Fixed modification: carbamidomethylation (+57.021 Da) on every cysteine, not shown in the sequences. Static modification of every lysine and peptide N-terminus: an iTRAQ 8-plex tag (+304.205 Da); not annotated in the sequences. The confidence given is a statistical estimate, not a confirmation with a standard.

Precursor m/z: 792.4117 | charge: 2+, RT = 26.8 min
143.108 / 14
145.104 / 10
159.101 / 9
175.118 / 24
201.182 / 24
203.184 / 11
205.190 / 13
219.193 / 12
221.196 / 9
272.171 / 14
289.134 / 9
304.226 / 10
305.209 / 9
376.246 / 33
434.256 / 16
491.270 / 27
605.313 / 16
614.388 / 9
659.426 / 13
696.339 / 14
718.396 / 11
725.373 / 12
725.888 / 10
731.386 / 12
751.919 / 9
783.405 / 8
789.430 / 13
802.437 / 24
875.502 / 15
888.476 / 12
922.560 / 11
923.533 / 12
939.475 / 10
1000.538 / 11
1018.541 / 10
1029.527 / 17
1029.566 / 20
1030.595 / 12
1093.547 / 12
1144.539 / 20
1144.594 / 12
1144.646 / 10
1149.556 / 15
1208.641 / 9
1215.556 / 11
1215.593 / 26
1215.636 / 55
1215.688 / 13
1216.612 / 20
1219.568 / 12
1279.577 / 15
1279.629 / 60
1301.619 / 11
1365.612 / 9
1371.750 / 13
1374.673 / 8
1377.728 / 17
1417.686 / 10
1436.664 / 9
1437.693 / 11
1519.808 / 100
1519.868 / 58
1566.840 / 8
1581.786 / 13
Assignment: ADNLATQM(ox)LMR
P(correct): 75%
Alternatives: ADNLATQMLM(ox)R (confidence 25%)
Too few site-determining ions to place the modification firmly.
Protein match: Dynamin-type G domain-containing protein (SRL, A0ABI7WE53)
Location: 614-624
Organism: Felis catus
Observed mass: 1582.809 Da
Fragment matches (top candidate):
ion	m/z
y1	175.118
y2-NH3	289.134
intact tag	305.209
b1	376.246
b2	491.270
b3	605.313
b4	718.396
parent-H2O++	783.405
b5	789.430
b7-H2O	1000.538
b7	1018.541
y9	1093.547

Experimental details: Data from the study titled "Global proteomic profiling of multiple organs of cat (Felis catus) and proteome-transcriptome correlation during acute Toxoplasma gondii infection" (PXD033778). The sample comes from Felis catus. Experimental condition: time: 7 days post-infection. The proteins had been digested by trypsin. Spectra were acquired on TripleTOF 5600.